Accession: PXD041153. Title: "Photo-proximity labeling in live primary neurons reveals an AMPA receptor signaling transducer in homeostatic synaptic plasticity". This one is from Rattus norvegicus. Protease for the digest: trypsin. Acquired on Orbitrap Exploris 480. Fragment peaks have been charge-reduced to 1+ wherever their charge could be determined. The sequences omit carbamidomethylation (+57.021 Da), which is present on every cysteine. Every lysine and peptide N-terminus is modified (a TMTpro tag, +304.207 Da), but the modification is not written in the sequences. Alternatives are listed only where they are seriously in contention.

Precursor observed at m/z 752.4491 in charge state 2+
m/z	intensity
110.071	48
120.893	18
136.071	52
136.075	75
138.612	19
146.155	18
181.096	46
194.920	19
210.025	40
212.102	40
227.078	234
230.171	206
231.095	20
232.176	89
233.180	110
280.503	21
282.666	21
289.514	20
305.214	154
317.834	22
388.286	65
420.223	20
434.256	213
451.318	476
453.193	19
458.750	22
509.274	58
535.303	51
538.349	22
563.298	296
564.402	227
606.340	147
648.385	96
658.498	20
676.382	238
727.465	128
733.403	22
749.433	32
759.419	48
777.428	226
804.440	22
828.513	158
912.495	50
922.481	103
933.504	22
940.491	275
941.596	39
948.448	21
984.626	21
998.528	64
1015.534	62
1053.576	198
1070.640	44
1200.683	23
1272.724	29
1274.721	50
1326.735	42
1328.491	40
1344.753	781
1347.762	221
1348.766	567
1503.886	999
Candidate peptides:
1. EELTYLK | 0.99
PTMs: only the fixed ones; Chemical formula: C57[13C]14H116N10[15N]4O20; Backbone bonds with an ion: 6 of 6; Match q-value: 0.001; Protein match: Keratin, type I cytoskeletal 25 (Krt25, Q6IFX0); Residues: 208-214; Protein's organism: Rattus norvegicus; Neutral mass: 1502.884 Da; Termini: one end was not made by the enzyme
Annotation: y1 (451.318), y2 (564.402), y3 (727.465), y4 (828.513), y5 (941.596), y6 (1070.640), b1 (434.256), b2 (563.298), b3 (676.382), b4 (777.428), b5 (940.491), b6 (1053.576), b4-H2O (759.419), b5-H2O (922.481), a2 (535.303), a3 (648.385), a4 (749.433), a5 (912.495), prec (1503.886), immonium Y (136.075), whole tag (305.214)